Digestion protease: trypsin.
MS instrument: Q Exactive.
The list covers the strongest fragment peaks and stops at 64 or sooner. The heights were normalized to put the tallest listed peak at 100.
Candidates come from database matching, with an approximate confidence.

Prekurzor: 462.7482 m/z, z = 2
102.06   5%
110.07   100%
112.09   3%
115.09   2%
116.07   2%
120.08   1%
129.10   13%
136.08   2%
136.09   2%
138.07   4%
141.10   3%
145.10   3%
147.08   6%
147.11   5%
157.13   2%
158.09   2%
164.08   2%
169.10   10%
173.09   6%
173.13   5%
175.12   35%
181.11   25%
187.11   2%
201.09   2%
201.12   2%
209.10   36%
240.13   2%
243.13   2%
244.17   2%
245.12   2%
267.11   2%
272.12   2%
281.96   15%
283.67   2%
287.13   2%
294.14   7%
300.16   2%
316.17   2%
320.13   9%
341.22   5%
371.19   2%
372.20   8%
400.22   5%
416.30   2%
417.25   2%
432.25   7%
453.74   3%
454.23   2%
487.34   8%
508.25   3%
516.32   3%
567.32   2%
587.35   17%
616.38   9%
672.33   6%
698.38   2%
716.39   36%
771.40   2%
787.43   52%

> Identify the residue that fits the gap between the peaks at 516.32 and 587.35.
It works out to 71.03, which fits alanine (A) (residue mass 71.04).

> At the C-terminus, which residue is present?
R (arginine).

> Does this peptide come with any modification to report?
None to report.

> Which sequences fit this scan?
HAEAVLER [very high]

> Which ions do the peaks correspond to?
| m/z | ion |
|---|---|
| 102.06 | E immonium |
| 110.07 | H immonium |
| 112.09 | R-NH3 immonium |
| 158.09 | y(1)-NH3+ |
| 173.09 | internal AE-CO |
| 175.12 | y(1)+ |
| 181.11 | a(2)+ |
| 201.09 | internal AE |
| 209.10 | b(2)+ |
| 243.13 | internal LE |
| 272.12 | internal AEA |
| 287.13 | y(2)-NH3+ |
| 300.16 | internal EAV |
| 320.13 | b(3)-H2O+ |
| 371.19 | internal AEAV |
| 400.22 | y(3)-NH3+ |
| 417.25 | y(3)+ |
| 453.74 | precursor-H2O++ |
| 454.23 | precursor-NH3++ |
| 508.25 | b(5)+ |
| 516.32 | y(4)+ |
| 587.35 | y(5)+ |
| 698.38 | y(6)-H2O+ |
| 716.39 | y(6)+ |
| 787.43 | y(7)+ |